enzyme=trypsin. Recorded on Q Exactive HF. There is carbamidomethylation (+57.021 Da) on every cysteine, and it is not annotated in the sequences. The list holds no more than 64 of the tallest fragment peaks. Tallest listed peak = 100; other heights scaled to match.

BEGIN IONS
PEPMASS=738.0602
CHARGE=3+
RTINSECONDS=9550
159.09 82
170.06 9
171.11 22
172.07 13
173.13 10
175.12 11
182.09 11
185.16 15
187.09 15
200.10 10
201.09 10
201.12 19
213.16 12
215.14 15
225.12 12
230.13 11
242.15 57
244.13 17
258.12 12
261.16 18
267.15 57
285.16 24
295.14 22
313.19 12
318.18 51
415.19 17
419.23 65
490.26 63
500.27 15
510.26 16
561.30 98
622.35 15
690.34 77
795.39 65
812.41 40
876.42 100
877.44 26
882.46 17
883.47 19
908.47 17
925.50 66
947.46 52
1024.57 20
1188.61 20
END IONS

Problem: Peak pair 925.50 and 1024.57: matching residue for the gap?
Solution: The difference is 99.07, which corresponds to valine (V), residue mass 99.07.

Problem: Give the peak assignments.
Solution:
W immonium	159.09
b2	171.11
int(GN)	172.07
int(QA)	200.10
int(EA)	201.09
int(AW-CO)	230.13
int(LQ)	242.15
y2-NH3	244.13
int(AW)	258.12
y2	261.16
int(IGN)	285.16
int(LQA)	313.19
y3	318.18
y4	419.23
y5	490.26
b5-H2O	510.26
y6	561.30
y7	690.34
b8-NH3	795.39
b8	812.41
y8	876.42
b9-NH3	908.47
b9	925.50
y9	947.46
b10	1024.57
y11	1188.61

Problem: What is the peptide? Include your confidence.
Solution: IGVEEIGNLVLQAWEAATGNK 0.99

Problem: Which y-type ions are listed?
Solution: y2, y3, y4, y5, y6, y7, y8, y9 and y11.

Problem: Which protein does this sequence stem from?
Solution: Urease accessory protein G (EU3, C6T9B1), residues 263 to 283.

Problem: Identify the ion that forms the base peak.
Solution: Peak m/z 876.42 -> y8: the last 8 residues (WEAATGNK), charge 1+.